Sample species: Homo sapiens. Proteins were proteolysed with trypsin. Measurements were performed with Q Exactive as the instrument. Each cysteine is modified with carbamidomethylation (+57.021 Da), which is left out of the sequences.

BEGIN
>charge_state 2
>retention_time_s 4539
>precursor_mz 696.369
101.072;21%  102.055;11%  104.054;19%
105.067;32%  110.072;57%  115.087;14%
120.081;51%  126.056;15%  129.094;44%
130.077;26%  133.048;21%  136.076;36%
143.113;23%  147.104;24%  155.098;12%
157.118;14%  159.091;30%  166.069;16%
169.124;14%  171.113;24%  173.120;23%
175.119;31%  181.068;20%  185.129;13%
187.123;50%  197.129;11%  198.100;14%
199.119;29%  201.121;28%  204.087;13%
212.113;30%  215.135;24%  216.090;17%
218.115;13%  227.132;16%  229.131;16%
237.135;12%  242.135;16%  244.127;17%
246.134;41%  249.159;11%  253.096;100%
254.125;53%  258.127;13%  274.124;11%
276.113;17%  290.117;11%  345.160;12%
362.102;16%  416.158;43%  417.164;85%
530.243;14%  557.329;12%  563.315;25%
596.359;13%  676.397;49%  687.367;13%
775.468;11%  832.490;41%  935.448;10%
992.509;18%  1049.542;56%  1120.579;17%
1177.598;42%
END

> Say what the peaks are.
1049.542,y10
676.397,y6
1177.598,y12
832.490,y8
175.119,y1
563.315,y5
1120.579,y11
687.367,precursor-H2O++
197.129,b2-H2O
775.468,y7

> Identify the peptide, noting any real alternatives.
LTGAGCGVLSSTLR
Confidence in the match: confident, 99%